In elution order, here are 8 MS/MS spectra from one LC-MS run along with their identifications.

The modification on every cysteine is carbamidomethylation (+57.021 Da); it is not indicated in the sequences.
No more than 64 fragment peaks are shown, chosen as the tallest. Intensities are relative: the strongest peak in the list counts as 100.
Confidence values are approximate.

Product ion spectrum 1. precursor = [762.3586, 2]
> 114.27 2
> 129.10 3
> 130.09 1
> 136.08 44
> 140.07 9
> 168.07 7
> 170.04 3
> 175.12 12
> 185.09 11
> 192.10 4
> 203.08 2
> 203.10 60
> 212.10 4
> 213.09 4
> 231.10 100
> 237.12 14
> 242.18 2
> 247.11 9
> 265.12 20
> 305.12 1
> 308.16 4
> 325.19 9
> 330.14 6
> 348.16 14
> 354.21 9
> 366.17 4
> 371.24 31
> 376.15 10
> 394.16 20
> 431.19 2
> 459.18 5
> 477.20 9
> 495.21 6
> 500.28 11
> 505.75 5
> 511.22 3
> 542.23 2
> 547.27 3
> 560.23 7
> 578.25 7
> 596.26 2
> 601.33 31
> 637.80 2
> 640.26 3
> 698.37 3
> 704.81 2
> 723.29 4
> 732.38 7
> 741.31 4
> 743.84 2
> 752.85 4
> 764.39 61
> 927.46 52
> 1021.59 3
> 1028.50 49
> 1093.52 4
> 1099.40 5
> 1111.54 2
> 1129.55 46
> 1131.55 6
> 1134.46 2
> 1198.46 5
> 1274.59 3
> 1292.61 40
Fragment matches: {"175.12": "y1 +R", "371.24": "y3 +PV", "500.28": "y4 +E", "601.33": "y5 +T", "764.39": "y6 +Y", "927.46": "y7 +Y", "1028.50": "y8 +T", "1129.55": "y9 +T", "1292.61": "y10 +Y", "231.10": "b2 +TE", "394.16": "b3 +Y", "495.21": "b4 +T", "596.26": "b5 +T", "354.21": "y3-NH3", "505.75": "y8-H2O++", "1111.54": "y9-H2O", "637.80": "y10-H2O++", "213.09": "b2-H2O", "376.15": "b3-H2O", "477.20": "b4-H2O", "578.25": "b5-H2O", "741.31": "b6-H2O", "1134.46": "b9-H2O", "203.10": "a2", "366.17": "a3", "752.85": "parent-H2O++", "237.12": "YT-CO internal", "247.11": "YT-H2O internal", "265.12": "YT internal", "136.08": "Imm-Y"}
Possible identities: {"TEYTTYYTEPVR selected as M+1": 0.99}
Modifications: none | Explained intensity: 82% | Taxon: Psylliodes chrysocephalus

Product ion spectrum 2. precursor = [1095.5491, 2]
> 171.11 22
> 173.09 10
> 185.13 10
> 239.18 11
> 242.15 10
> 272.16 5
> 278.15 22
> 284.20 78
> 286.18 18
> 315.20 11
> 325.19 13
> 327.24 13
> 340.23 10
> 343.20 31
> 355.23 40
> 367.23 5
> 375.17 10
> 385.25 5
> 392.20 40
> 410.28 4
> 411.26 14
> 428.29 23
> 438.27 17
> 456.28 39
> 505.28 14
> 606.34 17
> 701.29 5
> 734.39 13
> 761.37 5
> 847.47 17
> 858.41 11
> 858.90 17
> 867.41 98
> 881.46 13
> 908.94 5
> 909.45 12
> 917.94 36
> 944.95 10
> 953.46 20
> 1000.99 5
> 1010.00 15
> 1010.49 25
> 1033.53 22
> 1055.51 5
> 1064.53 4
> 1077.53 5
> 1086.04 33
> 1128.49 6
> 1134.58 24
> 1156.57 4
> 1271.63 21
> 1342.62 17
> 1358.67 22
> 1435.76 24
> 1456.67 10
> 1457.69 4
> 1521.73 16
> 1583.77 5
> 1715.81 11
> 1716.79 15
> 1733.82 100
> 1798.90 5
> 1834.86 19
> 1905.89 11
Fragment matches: {"278.15": "y2 +MK", "392.20": "y3 +N", "505.28": "y4 +L", "606.34": "y5 +T", "734.39": "y6 +Q", "847.47": "y7 +L", "1033.53": "y9 +GE", "1134.58": "y10 +T", "1271.63": "y11 +H", "1358.67": "y12 +S", "1521.73": "y13 +Y", "761.37": "y13++", "1733.82": "y15 +PD", "867.41": "y15++", "1834.86": "y16 +T", "917.94": "y16++", "1905.89": "y17 +A", "953.46": "y17++", "1010.00": "y18++ +L", "171.11": "b2 +GI", "284.20": "b3 +L", "355.23": "b4 +A", "456.28": "b5 +T", "1055.51": "b10", "1156.57": "b11 +T", "1342.62": "b13 +GE", "1583.77": "b15 +LQ", "375.17": "y3-NH3", "1715.81": "y15-H2O", "1716.79": "y15-NH3", "858.41": "y15-H2O++", "858.90": "y15-NH3++", "908.94": "y16-H2O++", "944.95": "y17-NH3++", "1000.99": "y18-H2O++", "438.27": "b5-H2O", "327.24": "a4", "428.29": "a5", "1086.04": "parent-H2O++", "173.09": "AT internal", "185.13": "LA internal", "242.15": "LQ internal", "286.18": "LAT internal", "325.19": "LQT-H2O internal", "343.20": "LQT internal", "701.29": "PDYSHT internal", "1010.49": "y18++ iso1"}
Possible identities: {"GILATPDYSHTGELQTLNMK selected as M+1": 0.99}
Modifications: none | Explained intensity: 87% | Taxon: Psylliodes chrysocephalus

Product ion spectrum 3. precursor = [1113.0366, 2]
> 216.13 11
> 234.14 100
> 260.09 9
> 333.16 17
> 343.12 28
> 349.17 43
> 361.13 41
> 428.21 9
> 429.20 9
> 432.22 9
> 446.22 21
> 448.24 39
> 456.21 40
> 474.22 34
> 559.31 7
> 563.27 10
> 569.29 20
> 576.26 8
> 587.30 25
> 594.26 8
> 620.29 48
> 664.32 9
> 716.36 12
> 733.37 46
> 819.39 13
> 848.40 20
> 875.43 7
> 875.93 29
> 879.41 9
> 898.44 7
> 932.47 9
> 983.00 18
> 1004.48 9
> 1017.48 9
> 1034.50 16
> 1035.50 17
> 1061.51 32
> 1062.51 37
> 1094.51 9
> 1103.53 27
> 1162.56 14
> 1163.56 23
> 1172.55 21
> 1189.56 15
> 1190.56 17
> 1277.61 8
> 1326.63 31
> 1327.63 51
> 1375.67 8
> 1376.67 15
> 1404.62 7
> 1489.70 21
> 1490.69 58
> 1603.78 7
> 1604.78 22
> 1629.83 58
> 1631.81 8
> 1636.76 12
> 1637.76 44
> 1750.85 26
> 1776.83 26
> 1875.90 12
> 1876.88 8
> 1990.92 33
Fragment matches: {"234.14": "y2 +SK", "349.17": "y3 +D", "448.24": "y4 +V", "563.27": "y5 +D", "620.29": "y6 +G", "733.37": "y7 +I", "848.40": "y8 +D", "1004.48": "y10 +GV", "1061.51": "y11 +G", "1189.56": "y12 +Q", "1326.63": "y13 +H", "1489.70": "y14 +Y", "1636.76": "y15 +F", "875.43": "y16++ +L", "260.09": "b3 +SGD", "361.13": "b4 +T", "474.22": "b5 +I", "587.30": "b6 +L", "1034.50": "b9 +FYH", "1162.56": "b10 +Q", "1375.67": "b13 +GGV", "1490.69": "b14 +D", "1603.78": "b15 +I", "216.13": "y2-H2O", "1172.55": "y12-NH3", "343.12": "b4-H2O", "456.21": "b5-H2O", "569.29": "b6-H2O", "716.36": "b7-H2O", "879.41": "b8-H2O", "446.22": "a5", "1103.53": "parent-NH3++", "875.93": "y16++ iso1", "1035.50": "b9 iso1", "1062.51": "y11 iso1", "1163.56": "b10 iso1", "1190.56": "y12 iso1", "1327.63": "y13 iso1", "1376.67": "b13 iso1", "1604.78": "b15 iso1", "1637.76": "y15 iso1"}
Possible identities: {"SGDTILFYHQGGVDIGDVDSK selected as M+2": 0.99}
Modifications: none | Explained intensity: 77% | Taxon: Psylliodes chrysocephalus

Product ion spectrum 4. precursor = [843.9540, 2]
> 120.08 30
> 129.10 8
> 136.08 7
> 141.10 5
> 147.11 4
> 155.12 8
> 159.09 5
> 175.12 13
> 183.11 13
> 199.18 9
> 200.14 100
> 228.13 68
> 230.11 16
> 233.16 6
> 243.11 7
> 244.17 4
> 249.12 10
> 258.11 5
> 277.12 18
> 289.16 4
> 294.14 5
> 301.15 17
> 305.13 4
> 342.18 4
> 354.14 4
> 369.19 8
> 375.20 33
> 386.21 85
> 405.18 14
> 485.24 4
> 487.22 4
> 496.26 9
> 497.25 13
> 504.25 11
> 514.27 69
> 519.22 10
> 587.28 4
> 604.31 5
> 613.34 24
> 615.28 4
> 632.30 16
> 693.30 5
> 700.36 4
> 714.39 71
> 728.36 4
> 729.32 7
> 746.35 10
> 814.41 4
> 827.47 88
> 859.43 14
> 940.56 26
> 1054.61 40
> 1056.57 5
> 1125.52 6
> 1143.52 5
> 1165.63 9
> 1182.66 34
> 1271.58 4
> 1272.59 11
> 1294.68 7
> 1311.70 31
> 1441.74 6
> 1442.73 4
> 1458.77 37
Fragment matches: {"175.12": "y1 +R", "289.16": "y2 +N", "386.21": "y3 +P", "514.27": "y4 +Q", "613.34": "y5 +V", "714.39": "y6 +T", "827.47": "y7 +L", "940.56": "y8 +I", "1054.61": "y9 +N", "1182.66": "y10 +Q", "1311.70": "y11 +E", "1458.77": "y12 +F", "228.13": "b2 +NI", "375.20": "b3 +F", "504.25": "b4 +E", "632.30": "b5 +Q", "746.35": "b6 +N", "859.43": "b7 +I", "369.19": "y3-NH3", "496.26": "y4-H2O", "497.25": "y4-NH3", "1165.63": "y10-NH3", "1294.68": "y11-NH3", "1441.74": "y12-NH3", "487.22": "b4-NH3", "615.28": "b5-NH3", "729.32": "b6-NH3", "200.14": "a2", "604.31": "a5", "230.11": "EQ-CO internal", "243.11": "QN internal", "249.12": "FE-CO internal", "258.11": "EQ internal", "277.12": "FE internal", "405.18": "FEQ internal", "485.24": "EQNI internal", "519.22": "FEQN internal", "120.08": "Imm-F"}
Possible identities: {"NIFEQNILTVQPNR selected as M+1": 0.99}
Modifications: none | Explained intensity: 86% | Taxon: Psylliodes chrysocephalus

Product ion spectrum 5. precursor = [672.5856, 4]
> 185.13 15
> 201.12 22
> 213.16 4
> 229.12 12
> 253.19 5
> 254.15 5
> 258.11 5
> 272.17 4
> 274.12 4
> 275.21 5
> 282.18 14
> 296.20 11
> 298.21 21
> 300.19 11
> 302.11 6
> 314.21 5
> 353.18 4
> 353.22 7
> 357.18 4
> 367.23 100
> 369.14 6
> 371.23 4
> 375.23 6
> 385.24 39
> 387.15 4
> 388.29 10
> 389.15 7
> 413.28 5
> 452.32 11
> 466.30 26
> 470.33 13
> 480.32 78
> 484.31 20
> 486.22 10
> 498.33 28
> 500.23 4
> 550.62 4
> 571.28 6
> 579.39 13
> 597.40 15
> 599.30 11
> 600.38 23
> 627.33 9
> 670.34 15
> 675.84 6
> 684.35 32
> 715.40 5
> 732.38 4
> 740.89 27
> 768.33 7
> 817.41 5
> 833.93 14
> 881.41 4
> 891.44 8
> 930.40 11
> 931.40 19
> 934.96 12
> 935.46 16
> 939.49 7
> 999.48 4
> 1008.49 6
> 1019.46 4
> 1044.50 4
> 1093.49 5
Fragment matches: {"275.21": "y2 +KK", "388.29": "y3 +L", "600.38": "y5 +PD", "715.40": "y6 +D", "939.49": "y8 +SH", "627.33": "y11++ +SNL", "684.35": "y12++ +N", "740.89": "y13++ +I", "833.93": "y14++ +W", "891.44": "y15++ +D", "934.96": "y16++ +S", "1008.49": "y17++ +F", "229.12": "b2 +VE", "486.22": "b4 +EQ", "599.30": "b5 +L", "670.34": "b6 +A", "817.41": "b7 +F", "1019.46": "b9 +SD", "675.84": "y12-NH3++", "732.38": "y13-NH3++", "999.48": "y17-H2O++", "201.12": "a2", "369.14": "EEQ-H2O internal", "387.15": "EEQ internal", "389.15": "SDW internal", "500.23": "EEQL internal", "935.46": "y16++ iso1"}
Possible identities: {"VEEQLAFSDWINSNLSHDPDLKK selected as M+2": 0.99}
Modifications: none | Explained intensity: 35% | Taxon: Psylliodes chrysocephalus

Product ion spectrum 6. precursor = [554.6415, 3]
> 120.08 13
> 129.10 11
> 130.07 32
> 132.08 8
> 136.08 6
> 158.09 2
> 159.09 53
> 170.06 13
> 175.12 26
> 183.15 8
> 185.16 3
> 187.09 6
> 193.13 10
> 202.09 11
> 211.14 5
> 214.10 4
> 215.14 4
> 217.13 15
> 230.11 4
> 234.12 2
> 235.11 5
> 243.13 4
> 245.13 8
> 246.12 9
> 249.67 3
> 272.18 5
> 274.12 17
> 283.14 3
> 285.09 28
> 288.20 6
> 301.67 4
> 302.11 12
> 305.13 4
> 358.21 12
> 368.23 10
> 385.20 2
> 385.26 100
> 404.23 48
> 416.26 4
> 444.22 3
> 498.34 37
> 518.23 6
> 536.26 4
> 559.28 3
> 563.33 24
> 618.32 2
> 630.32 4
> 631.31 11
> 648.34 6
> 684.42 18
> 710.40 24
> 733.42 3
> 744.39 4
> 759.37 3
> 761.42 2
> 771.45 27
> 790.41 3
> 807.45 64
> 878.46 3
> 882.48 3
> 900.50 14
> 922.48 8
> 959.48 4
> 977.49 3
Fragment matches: {"175.12": "y1 +R", "288.20": "y2 +I", "385.26": "y3 +P", "193.13": "y3++", "498.34": "y4 +I", "249.67": "y4++", "684.42": "y5 +W", "771.45": "y6 +S", "900.50": "y7 +E", "648.34": "b5", "761.42": "b6 +L", "977.49": "b8 +ES", "158.09": "y1-NH3", "368.23": "y3-NH3", "882.48": "y7-H2O", "274.12": "b2-H2O", "518.23": "b4-NH3", "630.32": "b5-H2O", "631.31": "b5-NH3", "744.39": "b6-NH3", "959.48": "b8-H2O", "733.42": "a6", "183.15": "IP-CO internal", "211.14": "IP internal", "215.14": "LE-CO internal", "243.13": "LE internal", "136.08": "Imm-Y", "159.09": "Imm-W"}
Possible identities: {"QYKDILESWIPIR selected as M+1": 0.99}
Modifications: none | Explained intensity: 49% | Taxon: Psylliodes chrysocephalus

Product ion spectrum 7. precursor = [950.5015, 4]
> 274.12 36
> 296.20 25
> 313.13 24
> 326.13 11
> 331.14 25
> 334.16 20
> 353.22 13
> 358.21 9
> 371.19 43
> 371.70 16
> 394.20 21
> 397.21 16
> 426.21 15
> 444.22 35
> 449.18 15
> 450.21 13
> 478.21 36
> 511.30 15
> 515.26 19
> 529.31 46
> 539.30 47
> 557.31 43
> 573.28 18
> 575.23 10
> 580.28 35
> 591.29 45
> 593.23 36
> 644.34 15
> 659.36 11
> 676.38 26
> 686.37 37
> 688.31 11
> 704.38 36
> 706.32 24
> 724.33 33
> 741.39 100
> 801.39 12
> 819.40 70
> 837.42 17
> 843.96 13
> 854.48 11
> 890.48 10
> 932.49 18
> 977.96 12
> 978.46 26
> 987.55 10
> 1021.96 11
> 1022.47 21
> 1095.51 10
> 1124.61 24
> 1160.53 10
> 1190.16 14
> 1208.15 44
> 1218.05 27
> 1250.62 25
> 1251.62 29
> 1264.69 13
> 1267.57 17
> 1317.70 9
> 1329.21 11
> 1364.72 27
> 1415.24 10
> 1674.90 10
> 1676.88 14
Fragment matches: {"644.34": "y6", "741.39": "y7 +P", "371.19": "y7++", "854.48": "y8 +I", "1676.88": "y15", "1208.15": "y21++", "1264.69": "y22++ +L", "1329.21": "y23++ +E", "1364.72": "y24++ +A", "274.12": "b2 +LC", "444.22": "b4 +LG", "515.26": "b5 +A", "426.21": "b4-H2O", "1251.62": "b13-H2O", "358.21": "LPF internal"}
Possible identities: {"LCLGALGGDLVAELPFILMHPKPEEEIIPPSTPSR selected as M+2": 0.90}
Modifications: only the fixed ones | Explained intensity: 28% | Taxon: Psylliodes chrysocephalus

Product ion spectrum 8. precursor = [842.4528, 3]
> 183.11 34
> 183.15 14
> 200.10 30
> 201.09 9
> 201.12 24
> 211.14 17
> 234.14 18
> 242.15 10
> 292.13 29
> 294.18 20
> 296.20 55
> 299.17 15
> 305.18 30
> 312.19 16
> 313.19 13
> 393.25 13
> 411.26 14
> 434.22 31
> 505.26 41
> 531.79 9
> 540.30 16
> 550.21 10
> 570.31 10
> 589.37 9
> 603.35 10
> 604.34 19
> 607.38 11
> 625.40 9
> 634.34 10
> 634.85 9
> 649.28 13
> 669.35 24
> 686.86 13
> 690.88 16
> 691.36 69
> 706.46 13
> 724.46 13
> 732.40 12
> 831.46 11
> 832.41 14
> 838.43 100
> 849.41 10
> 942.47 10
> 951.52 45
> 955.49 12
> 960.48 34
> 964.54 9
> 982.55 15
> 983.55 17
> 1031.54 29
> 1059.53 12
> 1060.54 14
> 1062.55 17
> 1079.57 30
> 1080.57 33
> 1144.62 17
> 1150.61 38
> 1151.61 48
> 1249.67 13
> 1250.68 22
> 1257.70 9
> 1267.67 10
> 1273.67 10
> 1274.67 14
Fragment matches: {"603.35": "y5", "732.40": "y6 +E", "831.46": "y7 +V", "960.48": "y8 +E", "1031.54": "y9 +A", "1144.62": "y10 +L", "1257.70": "y11 +L", "955.49": "b8", "570.31": "b10++ +LA", "1267.67": "b11 +Q", "634.34": "b11++", "690.88": "b12++ +L", "942.47": "y8-H2O", "211.14": "b2-NH3", "1249.67": "b11-H2O", "1060.54": "b19-NH3++"}
Possible identities: {"KVEQDINQLAQLLAEVESQLQK selected as M+1": 0.90}
Modifications: none | Explained intensity: 18% | Taxon: Psylliodes chrysocephalus

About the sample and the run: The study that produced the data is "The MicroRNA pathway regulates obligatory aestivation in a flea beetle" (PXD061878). Species: Psylliodes chrysocephalus. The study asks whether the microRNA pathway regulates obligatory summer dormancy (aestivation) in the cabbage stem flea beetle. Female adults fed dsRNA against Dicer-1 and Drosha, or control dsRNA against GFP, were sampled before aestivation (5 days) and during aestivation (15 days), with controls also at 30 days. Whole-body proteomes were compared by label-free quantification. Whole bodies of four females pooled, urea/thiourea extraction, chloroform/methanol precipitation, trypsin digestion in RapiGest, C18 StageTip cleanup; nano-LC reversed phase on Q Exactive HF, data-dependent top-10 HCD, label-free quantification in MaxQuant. Sample details: material: whole body, adult females (pool of 4). Proteins were subjected to digestion with trypsin. Fragment ions were generated by HCD.